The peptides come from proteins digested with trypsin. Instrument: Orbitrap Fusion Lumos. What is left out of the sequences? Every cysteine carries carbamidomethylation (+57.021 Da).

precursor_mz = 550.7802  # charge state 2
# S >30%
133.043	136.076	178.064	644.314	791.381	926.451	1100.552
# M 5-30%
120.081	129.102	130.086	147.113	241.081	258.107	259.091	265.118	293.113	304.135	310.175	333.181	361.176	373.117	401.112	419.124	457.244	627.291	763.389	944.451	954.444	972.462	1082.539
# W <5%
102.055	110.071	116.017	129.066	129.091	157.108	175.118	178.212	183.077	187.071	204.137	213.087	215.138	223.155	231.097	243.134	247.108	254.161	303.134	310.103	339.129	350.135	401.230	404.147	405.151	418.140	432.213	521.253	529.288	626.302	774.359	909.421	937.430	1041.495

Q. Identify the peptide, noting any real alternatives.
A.
  RPFQDFYK [0.99]

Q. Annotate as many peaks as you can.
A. 147.11 is y1+; 310.18 is y2+; 457.24 is y3+; 944.45 is y7+; 254.16 is b2+; 401.23 is b3+; 529.29 is b4+; 644.31 is b5+; 791.38 is b6+; 954.44 is b7+; 129.10 is y1-H2O+; 130.09 is y1-NH3+; 626.30 is b5-H2O+; 627.29 is b5-NH3+; 774.36 is b6-NH3+; 763.39 is a6+; 926.45 is a7+; 1100.55 is p+; 120.08 is imm F; 136.08 is imm Y

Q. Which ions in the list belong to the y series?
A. y1, y2, y3 and y7.

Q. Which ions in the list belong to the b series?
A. b2, b3, b4, b5, b6 and b7.

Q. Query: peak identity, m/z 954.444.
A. At m/z 954.444: b7+, corresponding to the first 7 residues (RPFQDFY), charge 1+.

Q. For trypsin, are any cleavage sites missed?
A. Missed sites: 0.